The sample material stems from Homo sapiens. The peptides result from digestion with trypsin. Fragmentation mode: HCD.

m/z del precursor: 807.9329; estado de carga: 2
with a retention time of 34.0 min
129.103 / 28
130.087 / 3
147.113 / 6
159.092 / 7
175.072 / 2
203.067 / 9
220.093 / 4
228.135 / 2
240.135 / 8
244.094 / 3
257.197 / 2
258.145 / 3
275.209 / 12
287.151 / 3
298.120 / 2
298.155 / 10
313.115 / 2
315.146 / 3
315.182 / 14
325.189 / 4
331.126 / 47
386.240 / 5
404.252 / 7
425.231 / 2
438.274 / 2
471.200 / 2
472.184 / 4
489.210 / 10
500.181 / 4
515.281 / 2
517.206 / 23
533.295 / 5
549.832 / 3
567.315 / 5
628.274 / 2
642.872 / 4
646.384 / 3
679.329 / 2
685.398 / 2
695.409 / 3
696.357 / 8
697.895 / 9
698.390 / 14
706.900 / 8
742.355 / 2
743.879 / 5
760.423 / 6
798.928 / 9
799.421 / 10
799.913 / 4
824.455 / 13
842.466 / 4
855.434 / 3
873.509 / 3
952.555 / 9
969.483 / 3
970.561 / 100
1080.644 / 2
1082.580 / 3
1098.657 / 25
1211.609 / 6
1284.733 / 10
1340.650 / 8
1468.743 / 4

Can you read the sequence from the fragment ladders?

A precursor at m/z 807.9329 with charge 2+ means a neutral mass of 1613.851 Da.

y ions: C-terminus first, starting mass water plus a proton (19.018):
y1 147.113: +128.095 = K
y2 275.209: +128.096 = K
y3 404.252: +129.043 = E
y4 533.295: +129.043 = E
y5 646.384: +113.089 = L/I
y6 760.423: +114.039 = N
y7 873.509: +113.086 = L/I
y8 970.561: +97.052 = P
y9 1098.657: +128.096 = K
y10 1284.733: +186.076 = W
End of the y ladder to MH+: 330.13 = a gap, left open

The b ladder begins at 1.007 (a proton) and is read from the N-terminus:
b2 203.067: +202.060 = tentatively A + M, or D + S, order unknown
b3 331.126: +128.059 = Q
b4 517.206: +186.080 = W
b6 742.355: +225.149 = tentatively K + P, order unknown
b7 855.434: +113.079 = L/I
b8 969.483: +114.049 = N
b10 1211.609: +242.126 = tentatively E + L/I, or K + N, order unknown
b11 1340.650: +129.041 = E
b12 1468.743: +128.093 = K
Taking water and the last b ion from MH+ leaves 128.10 = K

So far the sequence reads <gap 202.060>QWKPLNLEEKK, with masses in place of the unread parts. Any L could be I.

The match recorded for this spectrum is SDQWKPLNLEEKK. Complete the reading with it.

202.060: SD, 202.059 by calculation
Peptide mass: 1613.841 Da (calculated).

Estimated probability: 99%
Fragment annotation: 129.103: y1-H2O; 130.087: y1-NH3; 147.113: y1; 159.092: immonium W; 175.072: a2; 203.067: b2; 228.135: int(LN); 240.135: int(EK-H2O); 244.094: int(DQ); 257.197: y2-H2O; 258.145: int(EK); 275.209: y2; 287.151: int(QW-CO); 313.115: b3-H2O; 315.146: int(QW); 315.182: int(WK); 325.189: int(PLN); 331.126: b3; 386.240: y3-H2O; 404.252: y3; 438.274: int(PLNL); 489.210: a4; 500.181: b4-NH3; 515.281: y4-H2O; 517.206: b4; 533.295: y4; 549.832: y9^2; 567.315: int(PLNLE); 628.274: b5-NH3; 642.872: y10^2; 646.384: y5; 696.357: int(PLNLEE); 697.895: y11-H2O^2; 698.390: y11-NH3^2; 706.900: y11^2; 742.355: b6; 760.423: y6; 798.928: precursor-H2O^2; 799.421: precursor-NH3^2; 855.434: b7; 873.509: y7; 952.555: y8-H2O; 969.483: b8; 970.561: y8; 1080.644: y9-H2O; 1098.657: y9; 1211.609: b10; 1284.733: y10; 1340.650: b11; 1468.743: b12